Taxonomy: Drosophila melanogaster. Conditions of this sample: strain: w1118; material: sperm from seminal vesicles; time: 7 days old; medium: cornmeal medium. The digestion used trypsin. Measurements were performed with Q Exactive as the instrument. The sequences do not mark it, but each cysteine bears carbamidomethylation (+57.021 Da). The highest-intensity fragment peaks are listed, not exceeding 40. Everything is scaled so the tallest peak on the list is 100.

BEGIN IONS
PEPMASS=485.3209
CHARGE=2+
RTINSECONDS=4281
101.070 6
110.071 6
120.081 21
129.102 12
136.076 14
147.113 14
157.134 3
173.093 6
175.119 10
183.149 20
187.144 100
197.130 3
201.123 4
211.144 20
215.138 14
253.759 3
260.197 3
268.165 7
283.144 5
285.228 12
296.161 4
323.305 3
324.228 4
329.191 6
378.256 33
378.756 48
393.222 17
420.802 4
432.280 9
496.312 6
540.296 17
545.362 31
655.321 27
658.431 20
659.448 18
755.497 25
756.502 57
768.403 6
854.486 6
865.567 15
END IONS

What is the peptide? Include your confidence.
TLPLITALK
P(correct): 0.98
Other contenders: none in contention

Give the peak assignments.
  187.14 a2
  378.26 y7^2+
  545.36 y5
  755.50 y7
  147.11 y1
  215.14 b2
  129.10 y1-18
  432.28 y4
  496.31 PLITA internal
  324.23 LPL internal
  197.13 b2-18
  260.20 y2

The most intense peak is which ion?
The identity of the m/z 187.144 peak is a2: the first 2 residues (TL), charge 1+, minus CO.

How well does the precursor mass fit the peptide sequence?
From the calculated m/z, 485.3208, an error of +0.2 ppm follows.

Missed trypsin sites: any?
No, none.

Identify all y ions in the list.
y1, y2, y4, y5 and y7.